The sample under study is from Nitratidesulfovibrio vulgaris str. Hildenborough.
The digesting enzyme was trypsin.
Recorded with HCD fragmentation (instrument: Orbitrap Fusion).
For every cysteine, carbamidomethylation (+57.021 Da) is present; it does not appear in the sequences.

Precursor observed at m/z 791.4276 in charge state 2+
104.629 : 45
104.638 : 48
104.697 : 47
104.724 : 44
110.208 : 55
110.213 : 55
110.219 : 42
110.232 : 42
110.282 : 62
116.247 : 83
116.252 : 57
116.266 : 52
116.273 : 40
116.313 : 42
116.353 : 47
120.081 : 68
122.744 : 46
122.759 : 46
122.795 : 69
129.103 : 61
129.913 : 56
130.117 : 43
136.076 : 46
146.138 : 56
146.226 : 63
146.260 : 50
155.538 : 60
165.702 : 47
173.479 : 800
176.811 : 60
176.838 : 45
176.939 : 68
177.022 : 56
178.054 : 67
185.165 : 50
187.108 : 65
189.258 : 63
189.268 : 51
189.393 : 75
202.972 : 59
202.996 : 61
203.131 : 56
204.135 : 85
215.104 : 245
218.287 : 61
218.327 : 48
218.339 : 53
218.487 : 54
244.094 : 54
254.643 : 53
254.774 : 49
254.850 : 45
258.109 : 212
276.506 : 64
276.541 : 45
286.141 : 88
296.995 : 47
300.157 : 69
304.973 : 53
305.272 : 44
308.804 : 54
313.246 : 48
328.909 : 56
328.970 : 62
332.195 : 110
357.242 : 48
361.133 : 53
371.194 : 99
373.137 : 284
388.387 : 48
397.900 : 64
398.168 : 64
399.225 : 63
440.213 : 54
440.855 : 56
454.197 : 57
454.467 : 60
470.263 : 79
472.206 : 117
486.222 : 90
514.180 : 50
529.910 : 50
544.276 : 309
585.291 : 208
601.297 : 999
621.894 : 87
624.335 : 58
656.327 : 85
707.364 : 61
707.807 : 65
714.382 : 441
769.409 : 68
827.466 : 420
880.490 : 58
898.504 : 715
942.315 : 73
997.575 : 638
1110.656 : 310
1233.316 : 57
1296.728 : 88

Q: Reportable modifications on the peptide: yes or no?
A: Yes, the peptide carries deamidation on N13.

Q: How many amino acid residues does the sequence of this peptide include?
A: 17 amino acid residues.

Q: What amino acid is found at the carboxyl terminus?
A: Lysine, i.e. K.

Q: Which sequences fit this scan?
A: VDAGEIVALIGPN[Deamidated]GAGK
ID confidence: 0.95
Other possibilities: n/a

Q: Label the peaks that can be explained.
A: 601.297: y7; 898.504: y10; 997.575: y11; 714.382: y8; 827.466: y9; 1110.656: y12; 544.276: y6; 373.137: int(DAGE); 215.104: b2; 258.109: int(AGE); 585.291: b6; 472.206: b5; 332.195: y4; 371.194: int(AGEI); 286.141: b3; 1296.728: y14; 204.135: y2; 300.157: int(GEI); 187.108: a2; 398.168: int(PN[Deamidated]GAG); 399.225: int(GEIV); 129.103: y1-H2O; 454.197: b5-H2O; 244.094: int(DAG)

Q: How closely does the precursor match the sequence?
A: The error is -0.2 ppm relative to the theoretical m/z of 791.4278.

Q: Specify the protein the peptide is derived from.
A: High-affinity branched-chain amino acid ABC transporter, ATP binding protein (DVU_0550, Q72EM7), residues 27 to 43.

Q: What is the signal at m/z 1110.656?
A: That's y12 at m/z 1110.656, in other words the last 12 residues (IVALIGPNGAGK), charge 1+.